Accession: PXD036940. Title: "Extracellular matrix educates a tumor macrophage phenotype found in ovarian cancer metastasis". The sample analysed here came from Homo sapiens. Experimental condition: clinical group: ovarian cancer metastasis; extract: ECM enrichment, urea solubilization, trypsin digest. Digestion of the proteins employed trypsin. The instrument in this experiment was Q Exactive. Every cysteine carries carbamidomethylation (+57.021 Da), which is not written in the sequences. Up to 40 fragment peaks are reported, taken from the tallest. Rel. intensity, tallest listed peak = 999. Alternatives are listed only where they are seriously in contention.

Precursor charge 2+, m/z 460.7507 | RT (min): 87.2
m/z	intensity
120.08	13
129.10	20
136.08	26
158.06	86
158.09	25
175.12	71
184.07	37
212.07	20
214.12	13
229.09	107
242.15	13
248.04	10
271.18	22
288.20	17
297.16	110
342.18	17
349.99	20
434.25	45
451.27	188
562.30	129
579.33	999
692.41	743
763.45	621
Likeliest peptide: NNLQRYI [0.80] / NNLQYRI [0.10]
Two adjacent residues could be the other way round.
Observed mass: 919.487 Da
Peaks accounted for (best match): y3 = 451.27 | y4 = 579.33 | y5 = 692.41 | b2 = 229.09 | b3 = 342.18 | y4-17 = 562.30 | b2-17 = 212.07 | int LQ = 242.15 | Y immonium = 136.08